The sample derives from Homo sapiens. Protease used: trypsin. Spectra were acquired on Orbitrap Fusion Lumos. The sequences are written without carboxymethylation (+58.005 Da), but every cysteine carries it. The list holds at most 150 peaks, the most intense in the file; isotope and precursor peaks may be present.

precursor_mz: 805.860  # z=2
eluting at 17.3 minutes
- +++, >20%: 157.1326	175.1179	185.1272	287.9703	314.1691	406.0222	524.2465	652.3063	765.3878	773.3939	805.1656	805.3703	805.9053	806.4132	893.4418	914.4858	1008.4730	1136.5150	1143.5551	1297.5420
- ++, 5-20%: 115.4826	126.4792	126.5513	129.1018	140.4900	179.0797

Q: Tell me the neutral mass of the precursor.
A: A neutral mass of 1609.705 Da follows from (m/z − 1.00728) × 2.

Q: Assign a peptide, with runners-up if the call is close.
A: LAECQDQLQGYER
Match probability: 99%

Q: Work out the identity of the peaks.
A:
y(1) +R	175.1179
y(4) +GYE	524.2465
y(5) +Q	652.3063
y(6) +L	765.3878
y(7) +Q	893.4418
y(8) +D	1008.4730
y(9) +Q	1136.5150
y(10) +C	1297.5420
b(2) +LA	185.1272
b(3) +E	314.1691
a(2)	157.1326

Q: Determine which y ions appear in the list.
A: y1, y4, y5, y6, y7, y8, y9 and y10.

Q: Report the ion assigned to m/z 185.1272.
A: The identity of the m/z 185.1272 peak is b(2): the first 2 residues (LA), charge 1+.

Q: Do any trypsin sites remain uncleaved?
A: None.